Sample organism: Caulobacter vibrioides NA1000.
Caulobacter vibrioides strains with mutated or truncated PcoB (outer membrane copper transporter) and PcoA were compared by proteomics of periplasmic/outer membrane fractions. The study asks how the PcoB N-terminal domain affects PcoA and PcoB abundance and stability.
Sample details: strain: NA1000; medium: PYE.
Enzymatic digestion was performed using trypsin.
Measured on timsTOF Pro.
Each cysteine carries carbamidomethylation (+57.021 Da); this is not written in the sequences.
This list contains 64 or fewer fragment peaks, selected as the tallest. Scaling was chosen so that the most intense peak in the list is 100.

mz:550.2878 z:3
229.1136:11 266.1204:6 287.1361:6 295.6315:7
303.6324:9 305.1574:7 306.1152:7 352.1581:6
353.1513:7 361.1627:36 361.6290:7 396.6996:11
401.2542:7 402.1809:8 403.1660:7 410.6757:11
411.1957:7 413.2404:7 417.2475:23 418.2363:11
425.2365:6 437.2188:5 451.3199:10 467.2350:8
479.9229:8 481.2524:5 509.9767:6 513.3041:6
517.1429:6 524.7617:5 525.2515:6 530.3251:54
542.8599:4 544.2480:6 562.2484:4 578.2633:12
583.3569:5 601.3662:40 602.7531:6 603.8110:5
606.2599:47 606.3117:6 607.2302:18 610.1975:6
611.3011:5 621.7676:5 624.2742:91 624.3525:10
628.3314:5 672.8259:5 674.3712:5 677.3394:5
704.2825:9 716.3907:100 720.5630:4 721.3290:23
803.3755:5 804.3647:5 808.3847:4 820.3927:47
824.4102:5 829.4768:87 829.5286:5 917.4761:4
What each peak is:
- 417.2475: y3+ +LER
- 530.3251: y4+ +I
- 601.3662: y5+ +A
- 716.3907: y6+ +D
- 829.4768: y7+ +L
- 513.3041: y9++ +PV
- 266.1204: b2+ +QH
- 624.2742: b6+
- 721.3290: b7+ +P
- 361.1627: b7++
- 820.3927: b8+ +V
- 467.2350: b9++ +L
- 524.7617: b10++ +D
- 287.1361: y2-NH3+
- 583.3569: y5-H2O+
- 606.2599: b6-H2O+
- 303.6324: b6-H2O++
- 352.1581: b7-H2O++
- 803.3755: b8-NH3+
- 402.1809: b8-NH3++
- 413.2404: LDAI internal
- 425.2365: DPVL internal
Proposed peptide: QHTAADPVLDAILER (almost certain, 99%)
Mods: none; Mass error: -10.0 ppm; Intensity explained: 68%; Bond coverage: 8 of 14; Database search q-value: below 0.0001; Taxon: Caulobacter vibrioides; Order not fixed by the main ion series: Q1-H2, T3-D6, L13-R15